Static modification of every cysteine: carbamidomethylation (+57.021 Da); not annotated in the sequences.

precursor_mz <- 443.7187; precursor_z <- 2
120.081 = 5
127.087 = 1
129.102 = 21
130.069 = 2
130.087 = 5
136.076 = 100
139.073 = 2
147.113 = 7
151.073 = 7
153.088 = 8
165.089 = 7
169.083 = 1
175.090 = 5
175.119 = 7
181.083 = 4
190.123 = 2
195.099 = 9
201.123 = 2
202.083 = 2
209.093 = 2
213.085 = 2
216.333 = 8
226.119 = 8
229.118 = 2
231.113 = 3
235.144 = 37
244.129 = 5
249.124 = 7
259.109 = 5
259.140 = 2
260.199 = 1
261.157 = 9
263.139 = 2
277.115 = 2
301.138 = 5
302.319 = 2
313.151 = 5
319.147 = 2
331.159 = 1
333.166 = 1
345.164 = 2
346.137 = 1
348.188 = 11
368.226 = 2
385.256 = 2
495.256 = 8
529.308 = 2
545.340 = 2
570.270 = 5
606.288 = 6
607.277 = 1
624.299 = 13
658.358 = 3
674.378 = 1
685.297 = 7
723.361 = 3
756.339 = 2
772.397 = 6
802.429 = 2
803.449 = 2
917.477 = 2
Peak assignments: {"147.11": "y1", "261.16": "y2", "348.19": "y3", "495.26": "y4", "624.30": "y5", "723.36": "y6", "263.14": "b2", "129.10": "y1-H2O", "130.09": "y1-NH3", "244.13": "y2-NH3", "331.16": "y3-NH3", "606.29": "y5-H2O", "607.28": "y5-NH3", "235.14": "a2", "201.12": "internal VE-CO", "202.08": "internal SN", "229.12": "internal VE", "120.08": "immonium F", "136.08": "immonium Y"}
Proposed sequence: YVEFSNK, 0.99
Molecular formula: C41H59N9O13 | Calculated monoisotopic mass: 885.4232 Da | Mass error: -0.4 ppm | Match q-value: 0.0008 | Protein: Angiotensin-converting enzyme (Ace, P09470) | Location: 810-816 | Observed mass: 885.423 Da | Residues the ladder does not order: none

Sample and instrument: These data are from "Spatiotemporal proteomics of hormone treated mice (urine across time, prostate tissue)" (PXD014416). The sample was taken from Mus musculus. Conditions of this sample: material: prostate; treatment: untreated; time: 8 weeks. Peptides were generated by digestion with trypsin. Fragmentation by HCD; spectra measured on Q Exactive.